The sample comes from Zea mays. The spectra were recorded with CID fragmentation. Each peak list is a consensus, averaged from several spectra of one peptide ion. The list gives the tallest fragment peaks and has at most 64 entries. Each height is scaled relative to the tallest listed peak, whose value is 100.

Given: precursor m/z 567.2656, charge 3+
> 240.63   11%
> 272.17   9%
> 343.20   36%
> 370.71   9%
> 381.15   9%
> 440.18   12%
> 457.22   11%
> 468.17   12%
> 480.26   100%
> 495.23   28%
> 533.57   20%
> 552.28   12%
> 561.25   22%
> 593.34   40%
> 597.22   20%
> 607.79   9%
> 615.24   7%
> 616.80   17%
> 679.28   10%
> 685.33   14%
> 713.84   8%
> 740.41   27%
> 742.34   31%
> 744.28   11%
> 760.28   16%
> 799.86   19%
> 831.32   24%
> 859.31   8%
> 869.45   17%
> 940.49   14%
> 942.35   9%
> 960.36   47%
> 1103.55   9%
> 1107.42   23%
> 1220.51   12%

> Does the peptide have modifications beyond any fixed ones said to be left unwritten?
No, there is none to report.

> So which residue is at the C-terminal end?
Arginine, R.

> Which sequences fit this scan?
{"TDGGHEYAEFLHAPR": "99%"}

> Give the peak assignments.
- 240.63: y4^2+
- 272.17: y2
- 343.20: y3
- 370.71: y6^2+
- 381.15: GGHE internal
- 440.18: a5
- 468.17: b5
- 480.26: y4
- 495.23: y13^3+
- 533.57: y14^3+
- 552.28: y9^2+
- 561.25: parent-H2O^3+
- 593.34: y5
- 597.22: b6
- 607.79: y10-H2O^2+
- 616.80: y10^2+
- 679.28: b12^2+
- 685.33: y11^2+
- 713.84: y12^2+
- 740.41: y6
- 742.34: y13^2+
- 760.28: b7
- 799.86: y14^2+
- 831.32: b8
- 869.45: y7
- 940.49: y8
- 942.35: b9-H2O
- 960.36: b9
- 1103.55: y9
- 1107.42: b10
- 1220.51: b11